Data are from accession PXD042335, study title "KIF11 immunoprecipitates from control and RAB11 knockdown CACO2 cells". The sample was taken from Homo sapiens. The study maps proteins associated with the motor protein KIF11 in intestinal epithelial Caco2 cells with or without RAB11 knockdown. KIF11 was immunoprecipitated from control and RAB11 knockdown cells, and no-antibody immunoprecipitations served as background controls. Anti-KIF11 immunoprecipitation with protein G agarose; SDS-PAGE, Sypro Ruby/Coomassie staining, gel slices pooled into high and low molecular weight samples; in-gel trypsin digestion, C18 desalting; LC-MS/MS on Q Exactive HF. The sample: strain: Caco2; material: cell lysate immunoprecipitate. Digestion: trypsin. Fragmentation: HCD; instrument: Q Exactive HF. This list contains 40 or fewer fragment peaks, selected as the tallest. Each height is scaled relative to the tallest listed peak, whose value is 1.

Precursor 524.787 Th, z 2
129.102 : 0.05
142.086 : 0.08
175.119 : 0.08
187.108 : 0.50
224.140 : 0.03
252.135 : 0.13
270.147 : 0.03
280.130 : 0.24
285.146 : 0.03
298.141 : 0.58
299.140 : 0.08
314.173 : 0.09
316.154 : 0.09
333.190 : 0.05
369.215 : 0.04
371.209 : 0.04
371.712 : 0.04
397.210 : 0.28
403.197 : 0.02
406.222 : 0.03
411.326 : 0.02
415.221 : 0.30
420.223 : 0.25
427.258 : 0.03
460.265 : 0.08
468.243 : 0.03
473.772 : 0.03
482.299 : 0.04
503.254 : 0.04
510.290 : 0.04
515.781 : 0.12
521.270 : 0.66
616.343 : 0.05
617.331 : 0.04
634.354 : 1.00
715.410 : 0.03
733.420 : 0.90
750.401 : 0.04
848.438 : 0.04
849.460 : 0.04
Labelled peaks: 175.119 y1, 333.190 y3, 420.223 y4, 521.270 y5, 634.354 y6, 460.265 y9^2+, 415.221 b4, 403.197 y4-17, 503.254 y5-18, 252.135 y5-18^2+, 616.343 y6-18, 617.331 y6-17, 397.210 b4-18, 510.290 b5-18, 515.781 p-18^2+
Best match: Q[Deamidated]ATLITSSAR 0.60; or Q[Deamidated]ATLTISSAR 0.10
Observed mass: 1047.559 Da